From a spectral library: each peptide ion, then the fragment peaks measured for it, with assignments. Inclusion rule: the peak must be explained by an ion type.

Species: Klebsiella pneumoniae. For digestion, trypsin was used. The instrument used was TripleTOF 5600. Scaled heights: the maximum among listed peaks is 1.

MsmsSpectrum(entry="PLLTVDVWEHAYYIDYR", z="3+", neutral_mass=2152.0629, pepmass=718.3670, msms=[
    (136.075,0.247,"imm(Y)"),
    (175.116,0.116,"y1"),
    (320.132,0.062,"int. EHA-H2O"),
    (321.157,0.288,"y2-NH3"),
    (324.224,0.091,"b3"),
    (338.147,0.145,"int. EHA"),
    (338.182,1.000,"y2"),
    (372.165,0.102,"int. HAY"),
    (407.262,0.087,"b4-H2O"),
    (415.214,0.073,"int. TVDV"),
    (566.291,0.047,"y4"),
    (729.367,0.058,"y5"),
    (892.403,0.096,"y6"),
    (963.443,0.131,"y7"),
    (1100.515,0.131,"y8"),
    (1229.570,0.102,"y9")
])
Posterior probability: 0.99